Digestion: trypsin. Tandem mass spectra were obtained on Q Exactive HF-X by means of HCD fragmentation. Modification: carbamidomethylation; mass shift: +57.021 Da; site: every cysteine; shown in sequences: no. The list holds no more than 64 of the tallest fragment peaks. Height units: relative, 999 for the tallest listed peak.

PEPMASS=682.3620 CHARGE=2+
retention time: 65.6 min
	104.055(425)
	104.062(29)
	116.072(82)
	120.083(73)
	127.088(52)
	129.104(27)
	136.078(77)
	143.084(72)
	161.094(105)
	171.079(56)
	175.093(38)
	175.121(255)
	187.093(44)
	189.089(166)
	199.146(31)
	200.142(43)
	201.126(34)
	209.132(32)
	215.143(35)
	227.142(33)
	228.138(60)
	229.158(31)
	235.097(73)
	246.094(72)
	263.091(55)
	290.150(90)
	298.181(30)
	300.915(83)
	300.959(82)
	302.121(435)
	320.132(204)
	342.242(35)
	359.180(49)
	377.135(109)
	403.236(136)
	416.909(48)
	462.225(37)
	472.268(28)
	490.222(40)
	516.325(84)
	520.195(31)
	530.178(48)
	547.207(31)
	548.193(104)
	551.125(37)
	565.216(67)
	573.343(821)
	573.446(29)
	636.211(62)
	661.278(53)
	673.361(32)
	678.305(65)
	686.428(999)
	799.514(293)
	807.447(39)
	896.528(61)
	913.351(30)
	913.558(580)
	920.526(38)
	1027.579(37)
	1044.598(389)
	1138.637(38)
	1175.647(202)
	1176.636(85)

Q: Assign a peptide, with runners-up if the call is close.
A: STMMNILGLLDR
Conf.: 90%

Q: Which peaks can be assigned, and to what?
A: 175.121 is y1; 290.150 is y2; 403.236 is y3; 516.325 is y4; 573.343 is y5; 686.428 is y6; 799.514 is y7; 913.558 is y8; 1044.598 is y9; 1175.647 is y10; 189.089 is b2; 320.132 is b3; 565.216 is b5; 678.305 is b6; 896.528 is y8-NH3; 1027.579 is y9-NH3; 171.079 is b2-H2O; 302.121 is b3-H2O; 547.207 is b5-H2O; 548.193 is b5-NH3; 661.278 is b6-NH3; 161.094 is a2; 673.361 is p-H2O++; 200.142 is int(NI-CO); 228.138 is int(NI); 235.097 is int(MM-CO); 246.094 is int(MN); 263.091 is int(MM); 359.180 is int(MNI); 377.135 is int(MMN); 472.268 is int(MNIL); 490.222 is int(MMNI); 104.055 is immonium M

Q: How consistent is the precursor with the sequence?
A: The calculated value is m/z 682.3572, and the resulting error is +7.0 ppm.

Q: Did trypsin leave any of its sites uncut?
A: No missed cleavages.

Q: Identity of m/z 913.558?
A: m/z 913.558 is due to y8, that is, the last 8 residues (NILGLLDR), charge 1+.